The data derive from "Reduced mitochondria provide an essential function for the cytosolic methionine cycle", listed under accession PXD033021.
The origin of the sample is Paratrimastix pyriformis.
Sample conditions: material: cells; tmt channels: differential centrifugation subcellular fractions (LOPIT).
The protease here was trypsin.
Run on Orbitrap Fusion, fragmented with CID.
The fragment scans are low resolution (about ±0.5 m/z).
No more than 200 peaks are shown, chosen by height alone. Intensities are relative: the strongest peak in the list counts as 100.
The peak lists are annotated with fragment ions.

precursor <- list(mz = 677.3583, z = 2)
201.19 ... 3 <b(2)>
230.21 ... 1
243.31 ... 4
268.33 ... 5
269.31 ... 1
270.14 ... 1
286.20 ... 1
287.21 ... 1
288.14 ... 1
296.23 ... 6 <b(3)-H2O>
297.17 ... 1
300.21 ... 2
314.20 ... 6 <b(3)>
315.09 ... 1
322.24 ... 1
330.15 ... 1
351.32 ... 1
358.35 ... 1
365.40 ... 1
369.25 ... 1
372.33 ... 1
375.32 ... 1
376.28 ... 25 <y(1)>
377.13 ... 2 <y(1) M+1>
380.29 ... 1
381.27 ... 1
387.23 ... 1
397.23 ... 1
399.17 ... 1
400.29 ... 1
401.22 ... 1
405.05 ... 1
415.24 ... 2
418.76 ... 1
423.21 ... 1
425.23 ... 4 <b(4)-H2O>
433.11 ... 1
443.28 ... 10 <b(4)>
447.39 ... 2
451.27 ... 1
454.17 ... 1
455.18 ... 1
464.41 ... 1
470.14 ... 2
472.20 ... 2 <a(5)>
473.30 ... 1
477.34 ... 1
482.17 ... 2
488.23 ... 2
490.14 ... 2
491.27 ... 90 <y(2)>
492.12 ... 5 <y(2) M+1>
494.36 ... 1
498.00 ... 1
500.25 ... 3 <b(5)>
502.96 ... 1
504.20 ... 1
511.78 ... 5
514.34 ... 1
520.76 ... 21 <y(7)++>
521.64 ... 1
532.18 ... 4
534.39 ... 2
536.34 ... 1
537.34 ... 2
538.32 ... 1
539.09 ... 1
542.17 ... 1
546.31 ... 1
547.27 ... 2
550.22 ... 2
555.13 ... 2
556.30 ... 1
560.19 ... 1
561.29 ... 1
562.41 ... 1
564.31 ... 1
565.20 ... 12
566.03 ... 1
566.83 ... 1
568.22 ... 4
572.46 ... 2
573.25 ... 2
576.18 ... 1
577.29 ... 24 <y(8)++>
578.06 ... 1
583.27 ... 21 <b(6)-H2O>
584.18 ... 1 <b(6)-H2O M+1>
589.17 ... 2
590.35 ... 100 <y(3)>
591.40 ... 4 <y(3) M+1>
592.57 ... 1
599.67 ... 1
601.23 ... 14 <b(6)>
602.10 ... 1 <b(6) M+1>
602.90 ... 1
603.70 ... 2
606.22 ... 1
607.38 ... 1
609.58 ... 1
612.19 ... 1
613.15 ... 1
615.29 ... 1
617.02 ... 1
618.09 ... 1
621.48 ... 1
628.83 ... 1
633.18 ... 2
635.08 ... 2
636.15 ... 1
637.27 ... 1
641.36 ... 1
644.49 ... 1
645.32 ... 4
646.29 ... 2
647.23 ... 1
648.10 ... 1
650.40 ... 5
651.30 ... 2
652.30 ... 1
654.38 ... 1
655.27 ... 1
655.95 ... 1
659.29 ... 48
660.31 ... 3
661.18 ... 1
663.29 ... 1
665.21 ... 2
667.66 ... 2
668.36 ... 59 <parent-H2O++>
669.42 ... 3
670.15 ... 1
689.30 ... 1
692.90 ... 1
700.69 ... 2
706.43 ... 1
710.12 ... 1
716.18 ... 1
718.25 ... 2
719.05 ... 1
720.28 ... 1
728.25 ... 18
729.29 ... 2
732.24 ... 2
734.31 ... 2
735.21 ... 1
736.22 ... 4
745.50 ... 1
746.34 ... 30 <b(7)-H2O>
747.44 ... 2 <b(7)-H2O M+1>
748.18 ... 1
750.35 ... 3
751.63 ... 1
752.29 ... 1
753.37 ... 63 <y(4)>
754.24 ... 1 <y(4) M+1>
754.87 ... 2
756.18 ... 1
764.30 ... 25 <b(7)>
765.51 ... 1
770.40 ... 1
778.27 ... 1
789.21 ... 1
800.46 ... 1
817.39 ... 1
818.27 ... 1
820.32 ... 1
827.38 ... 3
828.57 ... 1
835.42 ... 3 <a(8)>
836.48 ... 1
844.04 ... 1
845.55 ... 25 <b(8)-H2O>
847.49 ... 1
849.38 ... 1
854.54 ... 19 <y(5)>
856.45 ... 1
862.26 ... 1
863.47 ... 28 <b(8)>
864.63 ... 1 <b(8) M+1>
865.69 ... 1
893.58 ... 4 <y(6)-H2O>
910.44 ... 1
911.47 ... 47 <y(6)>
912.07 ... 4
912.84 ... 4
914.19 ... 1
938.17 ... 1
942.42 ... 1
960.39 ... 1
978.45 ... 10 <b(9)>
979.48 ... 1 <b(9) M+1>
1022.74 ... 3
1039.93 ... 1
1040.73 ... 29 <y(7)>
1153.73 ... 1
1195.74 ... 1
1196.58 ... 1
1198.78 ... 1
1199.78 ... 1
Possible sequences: {"EAIEGTYVDK[TMT6plex]": "99%"}
Mods: a TMT 6/10/11-plex tag on K10
Elemental formula: C57[13C]4H97N12[15N]O21
Calculated mass: 1352.7027 Da
Error: -0.4 ppm
Share of listed intensity explained: 71%
Bonds covered: 8 of 9
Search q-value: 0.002
Source protein: 40S ribosomal protein S11 (PAPYR_2802, A0ABQ8UUB4)
Position in protein: 69-78
Taxon: Paratrimastix pyriformis
Observed mass: 1352.702 Da